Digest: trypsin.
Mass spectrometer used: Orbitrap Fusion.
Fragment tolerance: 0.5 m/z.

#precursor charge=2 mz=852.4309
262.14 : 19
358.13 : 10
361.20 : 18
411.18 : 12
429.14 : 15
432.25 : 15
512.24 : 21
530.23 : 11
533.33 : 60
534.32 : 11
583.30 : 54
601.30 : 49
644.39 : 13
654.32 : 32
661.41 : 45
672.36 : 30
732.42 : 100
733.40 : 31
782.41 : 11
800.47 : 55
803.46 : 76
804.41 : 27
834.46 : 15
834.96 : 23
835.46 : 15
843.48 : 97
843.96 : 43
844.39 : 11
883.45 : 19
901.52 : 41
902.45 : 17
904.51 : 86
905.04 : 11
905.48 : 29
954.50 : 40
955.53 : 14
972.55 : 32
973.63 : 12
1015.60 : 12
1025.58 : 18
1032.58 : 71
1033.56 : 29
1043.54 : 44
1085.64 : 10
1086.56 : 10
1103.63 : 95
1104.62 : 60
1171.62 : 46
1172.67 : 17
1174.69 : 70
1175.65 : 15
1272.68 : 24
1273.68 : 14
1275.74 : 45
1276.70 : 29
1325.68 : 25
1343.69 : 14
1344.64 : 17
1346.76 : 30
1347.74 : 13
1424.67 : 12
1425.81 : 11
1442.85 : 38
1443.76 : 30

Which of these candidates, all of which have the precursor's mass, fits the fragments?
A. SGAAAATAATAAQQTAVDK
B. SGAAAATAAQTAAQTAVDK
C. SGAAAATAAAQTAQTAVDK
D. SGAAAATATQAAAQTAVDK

(B)
Match counts for b and y ions: 21 for A, 26 for B, 22 for C and 22 for D.

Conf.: confident
Identified fragments: 262.14 [y2] | 361.20 [y3] | 432.25 [y4] | 533.33 [y5] | 661.41 [y6] | 732.42 [y7] | 803.46 [y8] | 904.51 [y9] | 1032.58 [y10] | 1103.63 [y11] | 1174.69 [y12] | 1275.74 [y13] | 1346.76 [y14] | 358.13 [b5] | 429.14 [b6] | 530.23 [b7] | 601.30 [b8] | 672.36 [b9] | 800.47 [b10] | 901.52 [b11] | 972.55 [b12] | 1043.54 [b13] | 1171.62 [b14] | 1272.68 [b15] | 1343.69 [b16] | 1442.85 [b17] | 1085.64 [y11-H2O] | 411.18 [b6-H2O] | 512.24 [b7-H2O] | 583.30 [b8-H2O] | 654.32 [b9-H2O] | 782.41 [b10-H2O] | 883.45 [b11-H2O] | 954.50 [b12-H2O] | 1025.58 [b13-H2O] | 1325.68 [b16-H2O] | 1424.67 [b17-H2O] | 644.39 [y6-NH3 or a9] | 1015.60 [y10-NH3 or a13] | 843.48 [precursor-H2O++] | 534.32 [y5 isotope] | 733.40 [y7 isotope] | 804.41 [y8 isotope] | 902.45 [b11 isotope] | 973.63 [b12 isotope] | 1033.56 [y10 isotope] | 1104.62 [y11 isotope] | 1172.67 [b14 isotope] | 1175.65 [y12 isotope] | 1273.68 [b15 isotope] | 1276.70 [y13 isotope] | 1347.74 [y14 isotope] | 1425.81 [b17-H2O isotope] | 1443.76 [b17 isotope]